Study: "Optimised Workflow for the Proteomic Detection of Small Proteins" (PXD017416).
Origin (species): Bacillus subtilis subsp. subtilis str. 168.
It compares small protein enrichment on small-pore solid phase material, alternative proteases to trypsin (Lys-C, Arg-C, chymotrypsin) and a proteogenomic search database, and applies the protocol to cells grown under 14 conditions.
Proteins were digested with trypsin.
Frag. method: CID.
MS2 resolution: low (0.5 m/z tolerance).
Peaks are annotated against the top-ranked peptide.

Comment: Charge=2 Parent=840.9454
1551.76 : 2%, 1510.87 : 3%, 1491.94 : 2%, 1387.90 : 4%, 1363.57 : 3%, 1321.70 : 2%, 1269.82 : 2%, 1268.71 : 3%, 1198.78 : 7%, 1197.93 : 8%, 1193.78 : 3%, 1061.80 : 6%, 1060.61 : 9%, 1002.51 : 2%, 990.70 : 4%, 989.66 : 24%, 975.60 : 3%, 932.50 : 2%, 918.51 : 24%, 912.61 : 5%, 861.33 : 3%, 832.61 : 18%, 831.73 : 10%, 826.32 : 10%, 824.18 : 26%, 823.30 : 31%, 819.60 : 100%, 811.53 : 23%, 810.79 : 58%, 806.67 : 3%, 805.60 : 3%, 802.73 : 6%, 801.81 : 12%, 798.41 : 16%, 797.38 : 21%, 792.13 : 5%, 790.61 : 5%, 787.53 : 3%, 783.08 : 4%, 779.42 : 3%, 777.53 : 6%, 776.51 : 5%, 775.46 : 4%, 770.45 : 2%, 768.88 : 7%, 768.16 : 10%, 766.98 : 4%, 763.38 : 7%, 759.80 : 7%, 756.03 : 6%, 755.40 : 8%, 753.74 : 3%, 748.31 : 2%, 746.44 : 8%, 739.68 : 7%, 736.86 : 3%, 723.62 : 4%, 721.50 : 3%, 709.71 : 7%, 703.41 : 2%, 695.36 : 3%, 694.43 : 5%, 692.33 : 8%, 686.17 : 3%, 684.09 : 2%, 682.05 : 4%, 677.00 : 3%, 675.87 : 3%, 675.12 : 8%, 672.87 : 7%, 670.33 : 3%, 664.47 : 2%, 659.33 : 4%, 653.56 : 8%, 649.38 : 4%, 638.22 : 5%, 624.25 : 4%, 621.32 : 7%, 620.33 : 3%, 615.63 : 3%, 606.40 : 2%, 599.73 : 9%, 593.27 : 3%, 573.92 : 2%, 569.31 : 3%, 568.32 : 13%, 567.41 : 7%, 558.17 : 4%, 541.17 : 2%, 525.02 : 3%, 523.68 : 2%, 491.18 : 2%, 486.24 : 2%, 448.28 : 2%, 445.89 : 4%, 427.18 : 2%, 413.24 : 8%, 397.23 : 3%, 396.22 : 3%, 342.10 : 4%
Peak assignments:
342.10: b3
396.22: b4-NH3
413.24: b4
593.27: a6
599.73: y10(2+)
621.32: b6
692.33: b7
763.38: b8
768.16: b14(2+)
831.73: p-H2O(2+)
918.51: y7
989.66: y8
990.70: y8+i
1060.61: y9
1061.80: y9+i
1268.71: y11
1269.82: y11+i
1321.70: y12-H2O
Candidate: [+43.0058]-QGLAAHAAPREIEFK
Confidence: 85%
Modifications: carbamylation on the N-terminus
Mass error: +1.1 ppm
Share of listed intensity explained: 19%
Bonds covered: 7 of 14
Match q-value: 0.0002
Protein match: Acetyl-coenzyme A synthetase (acsA, P39062)
Neutral mass: 1679.876 Da